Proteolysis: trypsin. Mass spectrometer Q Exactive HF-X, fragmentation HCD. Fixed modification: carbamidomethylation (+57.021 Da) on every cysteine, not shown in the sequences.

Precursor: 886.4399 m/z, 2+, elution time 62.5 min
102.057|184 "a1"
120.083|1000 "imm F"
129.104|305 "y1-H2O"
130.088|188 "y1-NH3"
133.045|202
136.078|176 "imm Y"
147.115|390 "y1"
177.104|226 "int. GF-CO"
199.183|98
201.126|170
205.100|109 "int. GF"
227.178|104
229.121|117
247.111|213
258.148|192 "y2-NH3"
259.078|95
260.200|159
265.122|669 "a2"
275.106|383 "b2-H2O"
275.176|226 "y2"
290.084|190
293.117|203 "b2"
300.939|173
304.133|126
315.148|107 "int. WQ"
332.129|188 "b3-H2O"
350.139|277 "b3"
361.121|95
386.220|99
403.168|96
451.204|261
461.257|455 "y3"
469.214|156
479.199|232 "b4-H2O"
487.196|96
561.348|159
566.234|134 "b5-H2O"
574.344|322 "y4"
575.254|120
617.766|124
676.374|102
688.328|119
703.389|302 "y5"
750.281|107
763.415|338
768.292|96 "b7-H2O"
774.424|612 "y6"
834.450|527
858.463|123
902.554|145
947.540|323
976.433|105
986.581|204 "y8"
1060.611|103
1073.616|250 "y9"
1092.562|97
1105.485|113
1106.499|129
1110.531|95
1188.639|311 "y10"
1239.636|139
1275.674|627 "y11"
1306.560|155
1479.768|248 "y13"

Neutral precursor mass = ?
That works out to 1770.865 Da: (m/z − 1.00728) × 2.

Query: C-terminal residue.
Lysine, symbol K.

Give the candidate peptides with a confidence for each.
EYGFSDSVIAELWQK
Certainty: very strong
Probable co-eluting peptide: DKLDEM(ox)DLEEACELLASDGMLIK (3+), giving y2 = 260.200, y5 = 561.348, y6 = 676.374, y7 = 763.415, y8 = 834.450, y9 = 947.540, b9 = 1105.485